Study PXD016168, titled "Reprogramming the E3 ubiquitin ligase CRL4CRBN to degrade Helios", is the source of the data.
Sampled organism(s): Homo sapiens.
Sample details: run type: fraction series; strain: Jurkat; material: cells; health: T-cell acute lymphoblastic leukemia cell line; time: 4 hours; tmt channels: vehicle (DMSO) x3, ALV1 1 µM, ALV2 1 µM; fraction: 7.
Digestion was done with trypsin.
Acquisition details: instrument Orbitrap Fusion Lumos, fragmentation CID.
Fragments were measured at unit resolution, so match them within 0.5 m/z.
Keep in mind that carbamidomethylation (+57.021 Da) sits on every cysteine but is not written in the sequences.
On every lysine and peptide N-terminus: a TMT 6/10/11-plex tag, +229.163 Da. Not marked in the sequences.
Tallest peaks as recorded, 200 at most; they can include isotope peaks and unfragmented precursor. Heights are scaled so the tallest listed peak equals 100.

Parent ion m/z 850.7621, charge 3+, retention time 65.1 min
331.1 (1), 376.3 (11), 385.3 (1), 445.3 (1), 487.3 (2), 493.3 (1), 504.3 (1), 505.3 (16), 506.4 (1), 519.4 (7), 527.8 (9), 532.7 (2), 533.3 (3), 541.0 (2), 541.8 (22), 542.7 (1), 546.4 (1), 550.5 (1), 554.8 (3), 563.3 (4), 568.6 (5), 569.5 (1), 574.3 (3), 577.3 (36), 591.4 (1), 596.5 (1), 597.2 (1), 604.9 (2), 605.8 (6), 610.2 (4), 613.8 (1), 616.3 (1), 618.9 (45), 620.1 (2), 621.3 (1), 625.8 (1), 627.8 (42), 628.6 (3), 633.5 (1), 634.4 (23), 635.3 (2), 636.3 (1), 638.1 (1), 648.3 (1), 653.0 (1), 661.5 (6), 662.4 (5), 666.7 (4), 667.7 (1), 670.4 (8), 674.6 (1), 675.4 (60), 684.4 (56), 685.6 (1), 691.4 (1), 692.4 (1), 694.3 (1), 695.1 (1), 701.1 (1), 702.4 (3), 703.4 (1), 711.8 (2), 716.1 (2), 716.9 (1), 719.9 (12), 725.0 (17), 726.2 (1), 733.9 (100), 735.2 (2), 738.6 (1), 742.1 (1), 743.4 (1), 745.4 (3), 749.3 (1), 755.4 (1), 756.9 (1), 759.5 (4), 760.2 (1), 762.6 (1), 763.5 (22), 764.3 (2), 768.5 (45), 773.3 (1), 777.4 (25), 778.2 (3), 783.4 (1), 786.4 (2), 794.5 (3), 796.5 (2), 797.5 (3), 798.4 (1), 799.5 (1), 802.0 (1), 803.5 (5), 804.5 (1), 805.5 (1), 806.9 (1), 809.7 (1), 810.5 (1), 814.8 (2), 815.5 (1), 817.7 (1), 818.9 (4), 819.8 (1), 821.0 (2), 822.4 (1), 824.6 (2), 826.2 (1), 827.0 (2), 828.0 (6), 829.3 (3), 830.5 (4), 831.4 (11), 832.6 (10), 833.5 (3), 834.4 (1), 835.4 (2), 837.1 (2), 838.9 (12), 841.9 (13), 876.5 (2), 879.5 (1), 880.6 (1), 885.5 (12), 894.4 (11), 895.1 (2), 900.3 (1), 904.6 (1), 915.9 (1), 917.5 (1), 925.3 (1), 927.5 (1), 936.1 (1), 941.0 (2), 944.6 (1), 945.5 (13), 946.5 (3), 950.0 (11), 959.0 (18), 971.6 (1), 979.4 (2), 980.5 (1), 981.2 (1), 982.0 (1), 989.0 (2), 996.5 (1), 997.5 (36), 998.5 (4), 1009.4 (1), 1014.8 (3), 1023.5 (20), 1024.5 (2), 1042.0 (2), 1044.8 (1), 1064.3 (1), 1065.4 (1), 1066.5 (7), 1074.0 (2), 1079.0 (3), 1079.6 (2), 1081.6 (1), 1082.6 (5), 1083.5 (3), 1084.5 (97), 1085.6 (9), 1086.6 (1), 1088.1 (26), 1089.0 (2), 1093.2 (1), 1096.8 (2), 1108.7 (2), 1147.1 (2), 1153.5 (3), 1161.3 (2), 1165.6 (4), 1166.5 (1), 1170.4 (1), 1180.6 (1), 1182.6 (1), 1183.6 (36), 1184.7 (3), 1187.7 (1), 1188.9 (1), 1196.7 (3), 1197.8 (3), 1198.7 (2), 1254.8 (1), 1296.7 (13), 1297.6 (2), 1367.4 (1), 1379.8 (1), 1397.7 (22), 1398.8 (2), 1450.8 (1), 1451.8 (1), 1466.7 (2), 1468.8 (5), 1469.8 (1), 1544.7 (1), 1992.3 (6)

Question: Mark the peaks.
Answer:
  376.3 y1
  487.3 y2-H2O
  505.3 y2
  506.4 y2 M+1
  541.8 b7 2+
  574.3 b3
  577.3 b8 2+
  618.9 b9-H2O 2+
  627.8 b9 2+
  634.4 y3
  635.3 y3 M+1
  675.4 b10-H2O 2+
  684.4 b10 2+ or b4-H2O
  702.4 b4
  703.4 b4 M+1
  725.0 b11-H2O 2+
  733.9 b11 2+
  763.5 y4
  764.3 y4 M+1
  768.5 b12-H2O 2+
  777.4 b12 2+
  794.5 y12-H2O 2+
  831.4 b5
  841.9 b13-H2O 2+
  885.5 b14-H2O 2+
  894.4 b14 2+
  945.5 b6
  946.5 b6 M+1
  950.0 b15-H2O 2+
  959.0 b15 2+
  997.5 y6
  998.5 y6 M+1
  1023.5 b16 2+
  1066.5 y7-H2O
  1079.0 b17-H2O 2+
  1082.6 b7
  1083.5 b7 M+1
  1084.5 y7
  1085.6 y7 M+1
  1088.1 b17 2+
  1153.5 b8
  1165.6 y8-H2O
  1166.5 y8-H2O M+1
  1183.6 y8
  1184.7 y8 M+1
  1296.7 y9
  1297.6 y9 M+1
  1397.7 y10
  1398.8 y10 M+1
  1466.7 b11
  1468.8 y11
  1469.8 y11 M+1

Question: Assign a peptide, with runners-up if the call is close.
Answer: SQEQENHATLVSFSEEEK
Assignment confidence: secure, 99%

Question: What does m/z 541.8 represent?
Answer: m/z 541.8 = b7 2+; the first 7 residues (SQEQENH), charge 2+.

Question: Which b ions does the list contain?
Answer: b3, b4, b5, b6, b7, b8, b9, b11, b12, b14, b15, b16 and b17.